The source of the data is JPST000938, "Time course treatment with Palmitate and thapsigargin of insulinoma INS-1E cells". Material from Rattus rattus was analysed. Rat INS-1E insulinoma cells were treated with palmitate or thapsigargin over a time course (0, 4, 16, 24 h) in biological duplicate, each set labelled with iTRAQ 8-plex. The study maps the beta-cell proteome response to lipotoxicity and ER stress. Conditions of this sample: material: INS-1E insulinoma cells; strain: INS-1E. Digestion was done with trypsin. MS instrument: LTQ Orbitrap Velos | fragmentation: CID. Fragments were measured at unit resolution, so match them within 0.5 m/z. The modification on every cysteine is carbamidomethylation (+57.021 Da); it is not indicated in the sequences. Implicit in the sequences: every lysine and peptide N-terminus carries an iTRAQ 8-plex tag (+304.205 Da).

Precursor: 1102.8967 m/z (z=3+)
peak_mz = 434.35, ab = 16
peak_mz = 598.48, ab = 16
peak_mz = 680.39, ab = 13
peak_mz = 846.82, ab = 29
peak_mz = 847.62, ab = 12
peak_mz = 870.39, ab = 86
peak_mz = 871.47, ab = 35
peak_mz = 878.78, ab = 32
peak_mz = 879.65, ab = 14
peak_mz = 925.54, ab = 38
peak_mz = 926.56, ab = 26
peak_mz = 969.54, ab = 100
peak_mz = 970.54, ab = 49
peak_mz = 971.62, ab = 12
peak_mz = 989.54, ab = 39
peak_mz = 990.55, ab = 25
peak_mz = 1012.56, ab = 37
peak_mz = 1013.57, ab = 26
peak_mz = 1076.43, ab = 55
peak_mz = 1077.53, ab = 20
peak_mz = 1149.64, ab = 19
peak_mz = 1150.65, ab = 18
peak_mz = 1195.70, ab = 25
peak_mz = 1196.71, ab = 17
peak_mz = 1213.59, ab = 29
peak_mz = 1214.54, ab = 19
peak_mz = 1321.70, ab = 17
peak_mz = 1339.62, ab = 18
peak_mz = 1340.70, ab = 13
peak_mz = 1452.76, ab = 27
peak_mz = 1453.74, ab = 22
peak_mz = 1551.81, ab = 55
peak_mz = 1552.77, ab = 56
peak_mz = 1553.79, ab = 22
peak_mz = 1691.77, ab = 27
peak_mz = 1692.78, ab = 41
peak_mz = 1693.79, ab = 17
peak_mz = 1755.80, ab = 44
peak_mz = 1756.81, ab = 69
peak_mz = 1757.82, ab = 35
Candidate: ESSFDVILSGIVPGSTSLHSPEALADM[Oxidation]AR, very likely, 90%
Modified residues: oxidation on M27
Chemical formula: C136[13C]7H232N37[15N]O49S
Theoretical neutral mass: 3305.6756 Da
Precursor error: -2.2 ppm
Share of listed intensity explained: 64%
Bond coverage: 10 of 28
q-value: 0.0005
Source protein: Anamorsin (Ciapin1, Q5XID1)
Measured neutral mass: 3305.668 Da
Fragment matches: 434.35 -> b1, 598.48 -> b8++ or y11-H2O++, 870.39 -> b5, 871.47 -> b5 isotope, 878.78 -> y17++, 969.54 -> b6, 970.54 -> b6 isotope, 989.54 -> y9, 990.55 -> y9 isotope, 1076.43 -> y10, 1077.53 -> y10 isotope, 1195.70 -> b8, 1196.71 -> b8 isotope, 1213.59 -> y11, 1214.54 -> y11 isotope, 1321.70 -> b10-H2O, 1339.62 -> b10, 1340.70 -> b10 isotope, 1452.76 -> b11, 1453.74 -> b11 isotope, 1551.81 -> b12, 1552.77 -> b12 isotope, 1755.80 -> y17